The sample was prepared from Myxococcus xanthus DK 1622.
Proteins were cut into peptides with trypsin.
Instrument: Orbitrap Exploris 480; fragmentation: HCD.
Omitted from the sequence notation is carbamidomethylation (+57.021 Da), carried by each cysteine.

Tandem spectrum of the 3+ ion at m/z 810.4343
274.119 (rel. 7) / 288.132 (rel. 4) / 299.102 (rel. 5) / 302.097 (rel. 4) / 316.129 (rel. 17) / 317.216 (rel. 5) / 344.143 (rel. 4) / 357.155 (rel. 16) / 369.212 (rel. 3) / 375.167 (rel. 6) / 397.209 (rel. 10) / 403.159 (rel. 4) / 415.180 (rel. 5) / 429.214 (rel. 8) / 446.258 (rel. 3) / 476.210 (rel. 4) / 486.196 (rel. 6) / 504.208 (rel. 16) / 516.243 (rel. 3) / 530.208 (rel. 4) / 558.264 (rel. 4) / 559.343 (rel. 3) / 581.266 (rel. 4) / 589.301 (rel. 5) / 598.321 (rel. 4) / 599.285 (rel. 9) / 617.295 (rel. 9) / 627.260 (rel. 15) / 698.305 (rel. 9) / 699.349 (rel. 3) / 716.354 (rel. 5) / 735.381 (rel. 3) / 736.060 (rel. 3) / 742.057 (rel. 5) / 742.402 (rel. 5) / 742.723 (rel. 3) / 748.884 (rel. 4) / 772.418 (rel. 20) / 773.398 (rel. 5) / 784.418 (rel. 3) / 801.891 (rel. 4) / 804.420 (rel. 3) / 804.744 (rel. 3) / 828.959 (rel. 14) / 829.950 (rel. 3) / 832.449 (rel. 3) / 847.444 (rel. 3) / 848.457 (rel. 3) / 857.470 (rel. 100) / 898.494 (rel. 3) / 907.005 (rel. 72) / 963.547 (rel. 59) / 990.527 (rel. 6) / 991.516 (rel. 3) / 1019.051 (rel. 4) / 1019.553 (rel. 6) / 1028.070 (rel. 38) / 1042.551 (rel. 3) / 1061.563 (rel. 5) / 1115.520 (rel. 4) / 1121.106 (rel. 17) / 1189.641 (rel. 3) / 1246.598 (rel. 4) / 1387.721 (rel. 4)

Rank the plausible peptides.
- TSWELVGIRPTQAGTCIIEAVK	99%

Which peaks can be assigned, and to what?
274.119 (int SW), 288.132 (int WE-CO), 316.129 (int WE), 317.216 (y3), 357.155 (b3-H2O), 375.167 (b3), 403.159 (int SWE), 429.214 (int WEL), 446.258 (y4), 476.210 (a4), 486.196 (b4-H2O), 504.208 (b4), 516.243 (int SWEL), 559.343 (y5), 589.301 (a5), 599.285 (b5-H2O), 617.295 (b5), 716.354 (b6), 748.884 (b14^2), 772.418 (y14^2), 804.420 (prec-H2O^3), 804.744 (prec-NH3^3), 828.959 (y15^2), 832.449 (y7), 848.457 (y16-H2O^2), 857.470 (y16^2), 898.494 (y17-NH3^2), 907.005 (y17^2), 963.547 (y18^2), 990.527 (y9), 1019.051 (y19-H2O^2), 1019.553 (y19-NH3^2), 1028.070 (y19^2), 1042.551 (b9), 1061.563 (y10), 1121.106 (y20^2), 1189.641 (y11), 1387.721 (y13)

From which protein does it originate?
O-methyltransferase family protein (MXAN_2296, Q1DA06), residues 319 to 340.

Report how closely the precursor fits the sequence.
The calculated m/z comes out at 810.4334, for an error of +1.1 ppm.

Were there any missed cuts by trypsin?
No.